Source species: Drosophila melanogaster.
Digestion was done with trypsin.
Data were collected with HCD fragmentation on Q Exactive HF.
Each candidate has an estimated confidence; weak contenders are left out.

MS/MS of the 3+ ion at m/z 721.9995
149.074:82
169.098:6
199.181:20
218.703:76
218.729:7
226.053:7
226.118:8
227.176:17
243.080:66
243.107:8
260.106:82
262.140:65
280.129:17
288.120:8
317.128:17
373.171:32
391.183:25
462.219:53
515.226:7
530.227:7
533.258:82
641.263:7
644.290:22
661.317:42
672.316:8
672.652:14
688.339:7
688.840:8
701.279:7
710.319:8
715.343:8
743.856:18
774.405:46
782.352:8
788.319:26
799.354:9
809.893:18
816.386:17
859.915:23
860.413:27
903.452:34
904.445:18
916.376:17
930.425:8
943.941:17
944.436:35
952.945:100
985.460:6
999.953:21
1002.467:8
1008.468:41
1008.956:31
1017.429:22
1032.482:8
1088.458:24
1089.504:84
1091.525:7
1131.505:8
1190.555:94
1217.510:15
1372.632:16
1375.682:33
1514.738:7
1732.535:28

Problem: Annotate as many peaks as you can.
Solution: 243.080 b2-NH3, 243.107 int. NQ, 260.106 b2, 262.140 y2, 288.120 int. GET, 317.128 b3, 373.171 y3-H2O, 391.183 y3, 462.219 y4, 533.258 y5, 644.290 y6-NH3, 661.317 y6, 688.339 y12++, 688.840 y12++ isotope, 743.856 y13-NH3++, 774.405 y7, 859.915 y15++, 860.413 y15++ isotope, 903.452 y8, 943.941 y17-H2O++, 944.436 y17-NH3++, 952.945 y17++, 1008.468 y18-NH3++, 1032.482 y9, 1089.504 y10, 1190.555 y11, 1375.682 y12

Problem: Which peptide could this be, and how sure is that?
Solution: MQGETNQK(cam)TGEELQAAEDK
Match confidence: 90%

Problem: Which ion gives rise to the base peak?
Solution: Assignment for m/z 952.945: y17++, i.e. the last 17 residues (GETNQKTGEELQAAEDK), charge 2+.

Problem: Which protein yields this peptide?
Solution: Myosin heavy chain, muscle (Mhc, P05661), residues 997 to 1015 (not unique: other genes encoding it, 2).

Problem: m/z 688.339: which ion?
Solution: The signal at m/z 688.339 corresponds to y12++, namely the last 12 residues (KTGEELQAAEDK), charge 2+.